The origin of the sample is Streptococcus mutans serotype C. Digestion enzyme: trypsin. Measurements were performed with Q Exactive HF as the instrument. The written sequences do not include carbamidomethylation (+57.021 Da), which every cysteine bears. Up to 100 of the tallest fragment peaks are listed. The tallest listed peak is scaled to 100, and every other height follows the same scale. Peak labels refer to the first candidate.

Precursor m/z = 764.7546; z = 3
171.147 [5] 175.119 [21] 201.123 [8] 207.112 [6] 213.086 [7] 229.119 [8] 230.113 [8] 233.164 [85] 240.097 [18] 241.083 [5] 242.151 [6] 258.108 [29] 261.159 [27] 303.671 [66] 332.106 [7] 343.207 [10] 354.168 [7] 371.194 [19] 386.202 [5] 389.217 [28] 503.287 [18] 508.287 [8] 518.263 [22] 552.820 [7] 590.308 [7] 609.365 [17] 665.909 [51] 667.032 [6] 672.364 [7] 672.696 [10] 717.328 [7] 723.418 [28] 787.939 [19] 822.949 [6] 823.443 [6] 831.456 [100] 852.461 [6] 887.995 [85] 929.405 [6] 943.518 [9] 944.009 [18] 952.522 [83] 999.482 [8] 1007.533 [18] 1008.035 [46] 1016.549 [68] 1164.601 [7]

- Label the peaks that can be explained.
  y15++: 831.456
y16++: 887.995
a2: 233.164
y17++: 952.522
y18++: 1016.549
y12++: 665.909
y18-NH3++: 1008.035
QE internal: 258.108
y13++: 723.418
b3: 389.217
b2: 261.159
b4: 518.263
y1: 175.119
y14++: 787.939
IQE internal: 371.194
y18-H2O++: 1007.533
y9++: 503.287
y17-NH3++: 944.009
QE-H2O internal: 240.097
y11++: 609.365
y3: 343.207
y17-H2O++: 943.518
DL internal: 229.119
QE-CO internal: 230.113
IS internal: 201.123
SED internal: 332.106
y10++: 552.820
IQ internal: 242.151
y15-NH3++: 822.949

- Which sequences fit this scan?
  FIQEISEDLLVHQGLARPAR [99%]

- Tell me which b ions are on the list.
  b2, b3 and b4.

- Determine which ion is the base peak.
  The peak at m/z 831.456 comes from y15++, that is, the last 15 residues (SEDLLVHQGLARPAR), charge 2+.